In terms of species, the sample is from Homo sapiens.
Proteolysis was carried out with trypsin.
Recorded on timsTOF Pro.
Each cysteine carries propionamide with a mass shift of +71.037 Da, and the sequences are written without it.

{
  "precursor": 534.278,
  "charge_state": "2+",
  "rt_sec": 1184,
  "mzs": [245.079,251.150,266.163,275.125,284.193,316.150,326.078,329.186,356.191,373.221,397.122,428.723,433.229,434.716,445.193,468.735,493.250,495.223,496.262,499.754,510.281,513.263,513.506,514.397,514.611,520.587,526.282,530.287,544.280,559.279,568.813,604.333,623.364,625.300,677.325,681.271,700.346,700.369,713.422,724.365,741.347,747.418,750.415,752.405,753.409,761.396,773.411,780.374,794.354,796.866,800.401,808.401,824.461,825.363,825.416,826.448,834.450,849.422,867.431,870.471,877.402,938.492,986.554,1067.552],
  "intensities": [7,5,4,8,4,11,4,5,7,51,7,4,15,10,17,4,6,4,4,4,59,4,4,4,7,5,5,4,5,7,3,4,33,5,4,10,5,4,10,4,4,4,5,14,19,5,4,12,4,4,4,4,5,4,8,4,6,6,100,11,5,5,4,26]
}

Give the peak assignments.
373.221 -> y3 +PTR, 510.281 -> y4 +H, 623.364 -> y5 +I, 752.405 -> y6 +E, 867.431 -> y7 +D, 316.150 -> b3 +SLD, 445.193 -> b4 +E, 356.191 -> y3-NH3, 493.250 -> y4-NH3, 849.422 -> y7-H2O, 677.325 -> b6-H2O, 1067.552 -> prec, 245.079 -> internal DE, 251.150 -> internal IH, 495.223 -> internal DEIH

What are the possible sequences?
SLDEIHPTR 0.99

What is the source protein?
Regulating synaptic membrane exocytosis protein 1 (RIMS1, Q86UR5), residues 977 to 985.

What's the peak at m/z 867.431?
What appears at m/z 867.431 is y7, namely the last 7 residues (DEIHPTR), charge 1+.